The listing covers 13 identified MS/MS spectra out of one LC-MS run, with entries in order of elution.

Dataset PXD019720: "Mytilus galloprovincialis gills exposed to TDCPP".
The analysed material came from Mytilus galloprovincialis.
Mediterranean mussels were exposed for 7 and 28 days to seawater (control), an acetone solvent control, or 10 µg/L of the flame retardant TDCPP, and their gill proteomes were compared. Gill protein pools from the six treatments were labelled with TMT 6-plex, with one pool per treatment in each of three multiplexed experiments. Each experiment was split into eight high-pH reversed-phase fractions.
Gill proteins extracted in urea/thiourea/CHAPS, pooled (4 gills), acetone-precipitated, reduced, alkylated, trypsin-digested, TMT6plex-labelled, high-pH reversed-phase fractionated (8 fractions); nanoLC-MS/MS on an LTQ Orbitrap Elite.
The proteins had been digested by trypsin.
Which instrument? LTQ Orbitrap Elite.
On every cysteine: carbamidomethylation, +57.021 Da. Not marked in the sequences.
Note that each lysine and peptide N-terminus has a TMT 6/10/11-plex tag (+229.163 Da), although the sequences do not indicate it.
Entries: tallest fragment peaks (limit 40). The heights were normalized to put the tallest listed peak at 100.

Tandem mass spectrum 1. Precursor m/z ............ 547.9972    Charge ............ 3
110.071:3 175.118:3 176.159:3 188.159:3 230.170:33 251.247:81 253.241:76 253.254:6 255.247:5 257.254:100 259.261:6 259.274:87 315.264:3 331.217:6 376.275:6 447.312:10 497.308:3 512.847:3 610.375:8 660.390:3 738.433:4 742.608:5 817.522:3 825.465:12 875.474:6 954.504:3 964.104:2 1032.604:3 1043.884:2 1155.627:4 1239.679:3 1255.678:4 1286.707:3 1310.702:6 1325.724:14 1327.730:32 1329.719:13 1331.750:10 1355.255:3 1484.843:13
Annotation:
  230.170 whole tag
  825.465 y5
  447.312 y2
  610.375 y3
  376.275 y1
  331.217 b1
  738.433 y4
  954.504 y6
  1032.604 b5
  817.522 b3
First choice: TKESQYAK
Certainty: 90%
PTMs: only the fixed ones
Calculated monoisotopic mass: 1640.9706 Da
Protein: Dolichyl-diphosphooligosaccharide--protein glycosyltransferase subunit 2 (MGAL_10B046486, A0A8B6DX16)
Species: Mytilus galloprovincialis

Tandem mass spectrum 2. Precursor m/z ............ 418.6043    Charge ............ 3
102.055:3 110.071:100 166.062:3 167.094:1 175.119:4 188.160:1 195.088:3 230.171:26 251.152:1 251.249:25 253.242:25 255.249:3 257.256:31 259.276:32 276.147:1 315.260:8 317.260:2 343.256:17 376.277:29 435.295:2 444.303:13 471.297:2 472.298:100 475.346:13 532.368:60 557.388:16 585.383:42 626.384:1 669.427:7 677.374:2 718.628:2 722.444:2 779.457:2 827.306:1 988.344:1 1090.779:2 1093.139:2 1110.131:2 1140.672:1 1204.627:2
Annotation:
  472.298 b2
  110.071 immonium H
  532.368 y3
  585.383 b3
  376.277 y1
  230.171 whole tag
  343.256 b1
  557.388 a3
  444.303 a2
  475.346 y2
  315.260 a1
  669.427 y4
  195.088 internal HG
  102.055 immonium E
  779.457 b5
  722.444 b4
  167.094 internal HG-CO
  251.152 internal IH
First choice: IEIHGVK
Certainty: 99%
PTMs: only the fixed ones
Calculated monoisotopic mass: 1252.7909 Da
Protein: Phosphoinositide phospholipase C (MGAL_10B037915, A0A8B6FRC2)
Species: Mytilus galloprovincialis

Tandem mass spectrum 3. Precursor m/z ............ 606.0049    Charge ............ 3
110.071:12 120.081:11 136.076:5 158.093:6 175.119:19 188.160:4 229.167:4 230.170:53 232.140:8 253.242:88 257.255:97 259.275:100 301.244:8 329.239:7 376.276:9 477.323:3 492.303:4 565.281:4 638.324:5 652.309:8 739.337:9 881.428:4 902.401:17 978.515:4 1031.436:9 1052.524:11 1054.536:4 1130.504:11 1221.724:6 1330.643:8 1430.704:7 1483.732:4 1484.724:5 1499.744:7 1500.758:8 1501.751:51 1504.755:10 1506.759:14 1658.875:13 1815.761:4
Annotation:
  230.170 whole tag
  175.119 y1
  902.401 y8
  1130.504 y10
  120.081 immonium F
  739.337 y7
  1031.436 y9
  652.309 y6
  301.244 a1
  329.239 b1
  1221.724 b7
  158.093 y1-NH3
  136.076 immonium Y
First choice: VKVEYSGFSGER
Certainty: 99%
PTMs: only the fixed ones
Calculated monoisotopic mass: 1814.9932 Da
Protein: VWFA domain-containing protein (MGAL_10B041648, A0A8B6HQZ2)
Species: Mytilus galloprovincialis

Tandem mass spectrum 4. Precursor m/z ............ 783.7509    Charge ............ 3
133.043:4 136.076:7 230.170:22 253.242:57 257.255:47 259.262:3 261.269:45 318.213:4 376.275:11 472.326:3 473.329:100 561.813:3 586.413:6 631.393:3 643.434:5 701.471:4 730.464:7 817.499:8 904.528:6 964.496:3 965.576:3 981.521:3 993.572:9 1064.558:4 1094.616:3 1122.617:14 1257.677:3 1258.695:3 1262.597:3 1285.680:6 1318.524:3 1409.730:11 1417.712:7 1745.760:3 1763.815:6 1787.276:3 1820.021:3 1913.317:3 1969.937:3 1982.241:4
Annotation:
  473.329 y2
  230.170 whole tag
  1122.617 b5
  376.275 y1
  993.572 b4
  817.499 y6
  730.464 y5
  136.076 immonium Y
  904.528 y7
  586.413 y3
  1285.680 b6
  1763.815 b11
  643.434 y4
  701.471 b2
  133.043 immonium C(cam)
  1064.558 y8
  561.813 b5²⁺
  965.576 a4
  1094.616 a5
First choice: KNYEEYCSSSGIPK
Certainty: 99%
PTMs: only the fixed ones
Calculated monoisotopic mass: 2348.2291 Da

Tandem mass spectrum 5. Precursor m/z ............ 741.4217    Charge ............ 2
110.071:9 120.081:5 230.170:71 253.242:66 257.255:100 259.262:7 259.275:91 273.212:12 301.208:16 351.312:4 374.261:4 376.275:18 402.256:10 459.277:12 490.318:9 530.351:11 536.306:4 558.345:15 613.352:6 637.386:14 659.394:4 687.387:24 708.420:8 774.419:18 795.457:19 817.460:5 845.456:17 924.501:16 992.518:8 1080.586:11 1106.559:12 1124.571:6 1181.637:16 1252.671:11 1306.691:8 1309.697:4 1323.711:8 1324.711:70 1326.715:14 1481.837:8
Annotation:
  230.170 whole tag
  687.387 b5
  795.457 y5
  376.275 y1
  774.419 b6
  845.456 b7
  301.208 b1
  1181.637 y9
  924.501 y6
  558.345 b4
  637.386 y3
  459.277 b3
  1106.559 b9
  273.212 a1
  1080.586 y8
  530.351 a4
  402.256 b2
  490.318 y2
  708.420 y4
  1481.837 parent
  992.518 b8
  817.460 a7
  120.081 immonium F
  659.394 a5
  374.261 a2
First choice: ATGVESAFNK
Certainty: 99%
PTMs: only the fixed ones
Calculated monoisotopic mass: 1480.8291 Da
Protein: Laminin, beta 1 (MGAL_10B068290, A0A8B6D042)
Species: Mytilus galloprovincialis

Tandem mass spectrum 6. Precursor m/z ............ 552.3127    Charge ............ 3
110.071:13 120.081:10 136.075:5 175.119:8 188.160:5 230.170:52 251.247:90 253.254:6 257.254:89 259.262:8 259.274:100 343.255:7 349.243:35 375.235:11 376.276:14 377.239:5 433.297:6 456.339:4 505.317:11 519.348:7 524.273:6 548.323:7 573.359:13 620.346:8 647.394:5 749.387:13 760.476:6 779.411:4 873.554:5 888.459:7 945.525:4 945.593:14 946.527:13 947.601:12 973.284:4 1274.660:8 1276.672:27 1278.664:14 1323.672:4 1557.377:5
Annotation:
  230.170 whole tag
  349.243 a1
  376.276 y1
  573.359 b3-CH4SO
  749.387 y4
  505.317 y2
  120.081 immonium F
  620.346 y3
  888.459 y5-NH3
  524.273 b2
  377.239 b1
First choice: FM(+15.99)ILREDEK
Certainty: 99%
PTMs: oxidation on M2
Calculated monoisotopic mass: 1653.9166 Da
Protein: Uncharacterized protein (MGAL_10B009236, A0A8B6CCQ9)
Species: Mytilus galloprovincialis

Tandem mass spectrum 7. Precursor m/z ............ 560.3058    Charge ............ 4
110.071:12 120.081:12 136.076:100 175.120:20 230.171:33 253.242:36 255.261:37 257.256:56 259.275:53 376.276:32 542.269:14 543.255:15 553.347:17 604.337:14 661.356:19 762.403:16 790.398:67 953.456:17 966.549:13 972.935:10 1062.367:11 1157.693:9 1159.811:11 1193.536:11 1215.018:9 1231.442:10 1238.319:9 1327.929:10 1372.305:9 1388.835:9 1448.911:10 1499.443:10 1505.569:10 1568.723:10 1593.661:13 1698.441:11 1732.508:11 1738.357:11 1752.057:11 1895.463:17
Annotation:
  136.076 immonium Y
  790.398 b5
  230.171 whole tag
  175.120 y1
  661.356 b4
  953.456 b6
  553.347 y5
  762.403 a5
  604.337 b3
First choice: LTCGEYYPDKPPIAR
Certainty: 90%
PTMs: only the fixed ones
Calculated monoisotopic mass: 2237.1920 Da

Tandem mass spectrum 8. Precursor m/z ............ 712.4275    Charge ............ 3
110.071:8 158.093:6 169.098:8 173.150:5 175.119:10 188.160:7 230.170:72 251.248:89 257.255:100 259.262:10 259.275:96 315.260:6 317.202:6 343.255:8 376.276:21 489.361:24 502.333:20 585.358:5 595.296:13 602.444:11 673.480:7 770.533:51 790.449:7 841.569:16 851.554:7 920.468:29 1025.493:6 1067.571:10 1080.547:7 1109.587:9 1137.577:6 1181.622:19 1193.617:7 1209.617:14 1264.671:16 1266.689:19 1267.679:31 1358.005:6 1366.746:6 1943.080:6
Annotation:
  230.170 whole tag
  770.533 y5
  489.361 y2
  376.276 y1
  1181.622 b6
  841.569 y6
  595.296 b3
  602.444 y3
  1067.571 b5
  673.480 y4
  317.202 b1
First choice: SYDKDNIAPAIIK
Certainty: 99%
PTMs: only the fixed ones
Calculated monoisotopic mass: 2134.2606 Da
Protein: Dynein axonemal heavy chain 7 (MGAL_10B059751, A0A8B6GAC6)
Species: Mytilus galloprovincialis

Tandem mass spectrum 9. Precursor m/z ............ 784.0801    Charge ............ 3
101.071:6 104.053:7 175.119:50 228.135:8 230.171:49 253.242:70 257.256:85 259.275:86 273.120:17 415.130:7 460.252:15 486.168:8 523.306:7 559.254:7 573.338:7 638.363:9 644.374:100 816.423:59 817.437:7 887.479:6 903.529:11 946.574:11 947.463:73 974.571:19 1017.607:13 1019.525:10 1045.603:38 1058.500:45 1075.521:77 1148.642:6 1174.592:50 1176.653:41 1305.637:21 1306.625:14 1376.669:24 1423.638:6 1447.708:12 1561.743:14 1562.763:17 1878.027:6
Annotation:
  644.374 y6
  1075.521 y10
  947.463 y9
  816.423 y8
  1174.592 y11
  175.119 y1
  230.171 whole tag
  1058.500 y10-NH3
  1176.653 b7
  1045.603 b6
  1376.669 y13
  1305.637 y12
  974.571 b5
  273.120 y2-NH3
  460.252 y4
  1561.743 y15
  1017.607 a6
  1447.708 y14
  903.529 b4
  946.574 a5
  638.363 b8²⁺
  228.135 internal VQ
  523.306 b6²⁺
  104.053 immonium M
  573.338 y5
  101.071 immonium Q
First choice: SKDNAAMVQMGDALAVDR
Certainty: 99%
PTMs: only the fixed ones
Calculated monoisotopic mass: 2349.2186 Da

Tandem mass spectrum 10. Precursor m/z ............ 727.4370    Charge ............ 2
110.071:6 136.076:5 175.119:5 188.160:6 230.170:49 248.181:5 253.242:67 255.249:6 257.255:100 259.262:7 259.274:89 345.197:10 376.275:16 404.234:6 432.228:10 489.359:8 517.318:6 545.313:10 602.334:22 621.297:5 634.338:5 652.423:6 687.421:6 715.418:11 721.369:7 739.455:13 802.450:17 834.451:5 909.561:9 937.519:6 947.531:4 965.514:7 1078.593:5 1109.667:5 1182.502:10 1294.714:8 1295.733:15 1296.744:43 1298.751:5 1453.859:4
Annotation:
  230.170 whole tag
  602.334 b4
  802.450 b6
  376.275 y1
  739.455 y4
  715.418 b5
  432.228 b2
  545.313 b3
  345.197 b1
  909.561 y6
  489.359 y2
  965.514 b7
  652.423 y3
  687.421 a5
  404.234 a2
  937.519 a7
  517.318 a3
  136.076 immonium Y
  1078.593 b8
  1109.667 y8
  1453.859 parent
First choice: DSLGISYIK
Certainty: 99%
PTMs: only the fixed ones
Calculated monoisotopic mass: 1452.8594 Da
Protein: Opine dehydrogenase domain-containing protein (MGAL_10B022200, A0A8B6EE00)
Species: Mytilus galloprovincialis

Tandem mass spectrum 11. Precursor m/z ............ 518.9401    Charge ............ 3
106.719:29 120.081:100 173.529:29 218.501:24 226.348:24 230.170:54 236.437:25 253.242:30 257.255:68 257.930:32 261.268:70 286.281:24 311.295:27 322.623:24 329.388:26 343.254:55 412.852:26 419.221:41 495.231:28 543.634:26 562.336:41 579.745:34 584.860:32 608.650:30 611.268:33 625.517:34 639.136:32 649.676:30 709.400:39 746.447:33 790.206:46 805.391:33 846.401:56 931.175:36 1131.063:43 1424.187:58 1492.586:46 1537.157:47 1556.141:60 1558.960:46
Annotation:
  120.081 immonium F
  846.401 b5
  343.254 b1
  230.170 whole tag
  562.336 y3
  709.400 y4
First choice: LPCMDFEGK
Certainty: 90%
PTMs: only the fixed ones
Calculated monoisotopic mass: 1553.7988 Da

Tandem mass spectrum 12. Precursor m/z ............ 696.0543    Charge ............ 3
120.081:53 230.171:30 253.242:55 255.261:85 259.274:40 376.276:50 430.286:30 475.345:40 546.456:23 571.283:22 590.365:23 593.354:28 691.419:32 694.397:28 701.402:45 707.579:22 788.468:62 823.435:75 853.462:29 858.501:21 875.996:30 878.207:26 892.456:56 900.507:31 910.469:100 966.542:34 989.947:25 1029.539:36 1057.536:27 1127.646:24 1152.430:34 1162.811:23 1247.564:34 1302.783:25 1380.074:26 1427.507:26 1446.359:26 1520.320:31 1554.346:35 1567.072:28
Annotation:
  910.469 b6
  823.435 b5
  788.468 y5
  892.456 b6-H2O
  120.081 immonium F
  376.276 y1
  475.345 y2
  1029.539 a7
  691.419 y4
  430.286 b2
  230.171 whole tag
  694.397 b4
  593.354 b3
  1057.536 b7
  590.365 y3
First choice: SLYTESFIQPTDVK
Certainty: 99%
PTMs: only the fixed ones
Calculated monoisotopic mass: 2085.1400 Da
Protein: Uncharacterized protein (MGAL_10B045587, A0A8B6D2K8)
Species: Mytilus galloprovincialis

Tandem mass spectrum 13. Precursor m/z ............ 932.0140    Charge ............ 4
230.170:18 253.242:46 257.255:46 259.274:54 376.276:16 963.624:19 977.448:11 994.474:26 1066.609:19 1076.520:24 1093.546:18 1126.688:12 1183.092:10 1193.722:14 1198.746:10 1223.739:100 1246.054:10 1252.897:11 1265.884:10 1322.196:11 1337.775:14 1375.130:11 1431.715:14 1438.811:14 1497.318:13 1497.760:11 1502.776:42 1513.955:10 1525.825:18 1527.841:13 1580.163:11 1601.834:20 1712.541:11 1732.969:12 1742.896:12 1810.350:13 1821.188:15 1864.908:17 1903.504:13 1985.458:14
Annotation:
  1223.739 y6
  1502.776 b12
  994.474 b7
  1076.520 b8-NH3
  1601.834 b13
  963.624 y4
  1093.546 b8
  230.170 whole tag
  376.276 y1
  1431.715 b11
  1337.775 y7
  1438.811 y8
  1126.688 y5
  977.448 b7-NH3
First choice: AYGSRDDVPQIAVIITDGVSTNPYETKK
Certainty: 90%
PTMs: only the fixed ones
Calculated monoisotopic mass: 3724.0292 Da
Protein: VWFA domain-containing protein (MGAL_10B052808, A0A8B6CB10)
Species: Mytilus galloprovincialis